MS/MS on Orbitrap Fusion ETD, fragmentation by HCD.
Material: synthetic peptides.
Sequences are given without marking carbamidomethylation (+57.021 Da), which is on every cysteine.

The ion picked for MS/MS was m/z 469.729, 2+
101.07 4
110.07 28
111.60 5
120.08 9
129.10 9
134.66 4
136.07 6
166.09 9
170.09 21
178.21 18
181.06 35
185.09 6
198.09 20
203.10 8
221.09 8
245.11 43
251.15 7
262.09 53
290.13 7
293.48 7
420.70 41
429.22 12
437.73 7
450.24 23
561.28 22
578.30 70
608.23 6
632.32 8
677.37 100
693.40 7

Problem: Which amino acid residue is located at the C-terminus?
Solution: F = phenylalanine.

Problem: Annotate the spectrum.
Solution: 166.09 [y1], 450.24 [y3], 578.30 [y4], 677.37 [y5], 262.09 [b2], 561.28 [y4-NH3], 198.09 [b2-CH4SO], 437.73 [p-CH4SO++], 101.07 [immonium Q], 120.08 [immonium F]

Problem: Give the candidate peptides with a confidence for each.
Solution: NM(ox)VQRQF (confident)

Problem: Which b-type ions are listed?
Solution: b2.

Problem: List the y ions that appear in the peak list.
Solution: y1, y3, y4 and y5.

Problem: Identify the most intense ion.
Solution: The signal at m/z 677.37 corresponds to y5, namely the last 5 residues (VQRQF), charge 1+.